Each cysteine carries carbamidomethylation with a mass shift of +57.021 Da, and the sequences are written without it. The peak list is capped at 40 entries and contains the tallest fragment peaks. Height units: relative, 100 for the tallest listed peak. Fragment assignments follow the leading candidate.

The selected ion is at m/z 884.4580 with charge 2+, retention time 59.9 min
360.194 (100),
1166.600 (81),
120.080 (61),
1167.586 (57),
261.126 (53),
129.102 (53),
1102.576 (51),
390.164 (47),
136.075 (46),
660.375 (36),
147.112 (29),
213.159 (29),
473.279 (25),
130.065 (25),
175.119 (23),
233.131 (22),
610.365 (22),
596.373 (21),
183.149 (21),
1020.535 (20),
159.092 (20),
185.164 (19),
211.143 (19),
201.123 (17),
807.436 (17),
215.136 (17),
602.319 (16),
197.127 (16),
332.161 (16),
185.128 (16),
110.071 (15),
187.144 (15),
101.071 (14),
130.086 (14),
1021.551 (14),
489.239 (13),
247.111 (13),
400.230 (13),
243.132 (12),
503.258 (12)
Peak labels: y1 = 147.112, y6 = 660.375, y7 = 807.436, y10 = 1166.600, b2 = 213.159, b3 = 360.194, b4 = 473.279, b5 = 602.319, y1-18 = 129.102, y1-17 = 130.086, y6-64 = 596.373, a2 = 185.164, int(VM(ox)LE) = 489.239, immonium F = 120.080
Potential peptides:
- LVM(ox)LEPFDFPGM(ox)IVK | secure, 99%
Mods: oxidation on M3 and oxidation on M12 | Elemental formula: C83H130N16O22S2 | Precursor error: +1.6 ppm | Cleavages seen: 7 of 14 | Residues whose order the peaks leave open: L1-V2, P6-D8, P10-V14

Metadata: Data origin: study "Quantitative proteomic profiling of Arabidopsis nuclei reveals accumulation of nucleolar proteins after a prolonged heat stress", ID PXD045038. This sample is of Arabidopsis thaliana origin. The study asks how heat stress changes the nuclear proteome of Arabidopsis seedlings. Nuclei were isolated from 15-day-old Col-0 seedlings at 22 °C, after 37 °C for 4 h or 24 h, and after 24 h recovery at 22 °C, with three biological replicates each, and analysed by label-free quantification. Conditions of this sample: strain: Col-0; material: seedling nuclei; time: 15-day-old seedlings; medium: MS medium with 1% sucrose; extract: nuclear protein extract. Digestion protease: trypsin. Measurements were performed with Q Exactive Plus as the instrument.